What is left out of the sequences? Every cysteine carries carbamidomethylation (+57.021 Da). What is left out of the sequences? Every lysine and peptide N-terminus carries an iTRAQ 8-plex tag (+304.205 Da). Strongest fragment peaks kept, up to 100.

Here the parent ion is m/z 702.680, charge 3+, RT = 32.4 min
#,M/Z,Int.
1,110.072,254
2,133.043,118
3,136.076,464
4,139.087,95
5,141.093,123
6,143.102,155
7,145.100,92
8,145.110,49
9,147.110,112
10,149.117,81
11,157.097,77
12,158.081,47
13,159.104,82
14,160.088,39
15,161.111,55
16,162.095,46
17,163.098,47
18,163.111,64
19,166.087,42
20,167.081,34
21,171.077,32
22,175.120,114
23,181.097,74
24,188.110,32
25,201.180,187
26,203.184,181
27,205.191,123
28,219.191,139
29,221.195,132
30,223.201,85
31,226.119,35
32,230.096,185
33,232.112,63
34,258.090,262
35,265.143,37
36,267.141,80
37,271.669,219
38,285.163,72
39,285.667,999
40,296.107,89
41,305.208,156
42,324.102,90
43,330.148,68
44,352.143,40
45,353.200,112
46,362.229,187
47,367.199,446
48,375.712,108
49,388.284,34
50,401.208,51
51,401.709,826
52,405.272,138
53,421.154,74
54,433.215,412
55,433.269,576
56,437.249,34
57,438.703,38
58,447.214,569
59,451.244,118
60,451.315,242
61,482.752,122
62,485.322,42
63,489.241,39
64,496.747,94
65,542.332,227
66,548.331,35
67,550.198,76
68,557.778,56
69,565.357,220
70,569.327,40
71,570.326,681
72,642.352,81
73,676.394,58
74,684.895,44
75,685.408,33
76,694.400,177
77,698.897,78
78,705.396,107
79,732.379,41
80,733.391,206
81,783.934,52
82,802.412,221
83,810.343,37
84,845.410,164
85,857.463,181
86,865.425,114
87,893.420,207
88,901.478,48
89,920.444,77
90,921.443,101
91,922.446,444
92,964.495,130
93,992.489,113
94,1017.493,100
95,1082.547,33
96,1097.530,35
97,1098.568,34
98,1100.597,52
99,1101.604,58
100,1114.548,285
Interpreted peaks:
- 451.32: y(1) +K
- 565.36: y(2) +N
- 694.40: y(3) +E
- 857.46: y(4) +Y
- 1017.49: y(5) +C
- 1114.55: y(6) +P
- 557.78: y(6)^2+
- 362.23: b(1) +G
- 433.27: b(2) +A
- 570.33: b(3) +H
- 285.67: b(3)^2+
- 733.39: b(4) +Y
- 367.20: b(4)^2+
- 893.42: b(5) +C
- 447.21: b(5)^2+
- 992.49: b(6) +V
- 496.75: b(6)^2+
- 548.33: y(2)-17
- 676.39: y(3)-18
- 405.27: a(2)
- 542.33: a(3)
- 705.40: a(4)
- 865.43: a(5)
- 964.50: a(6)
- 230.10: internal-PC-28
- 258.09: internal-PC
- 296.11: internal-YC-28
- 324.10: internal-YC
- 421.15: internal-PCY
- 550.20: internal-PCYE
- 110.07: H immonium
- 133.04: C(cam) immonium
- 136.08: Y immonium
Likeliest peptide: GAHYCVPCYENK - firm
Chemical formula: C78[13C]14H140N24[15N]2O26S2
Theoretical neutral mass: 2105.0284 Da
Share of listed intensity explained: 54%
Bonds covered: 11 of 11
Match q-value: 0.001

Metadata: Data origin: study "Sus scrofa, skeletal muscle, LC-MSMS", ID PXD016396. Source species: Sus scrofa domesticus. The sample: run type: fraction series; strain: Duroc x Landrace x Large White crossbred; material: longissimus dorsi skeletal muscle; multiplexed diets: control (1.31% lysine), lysine deficiency (0.83% lysine), lysine rescue, pooled reference; fraction: 12. Proteins were cut into peptides with trypsin. The spectra come from Orbitrap Fusion, and fragmentation was by HCD.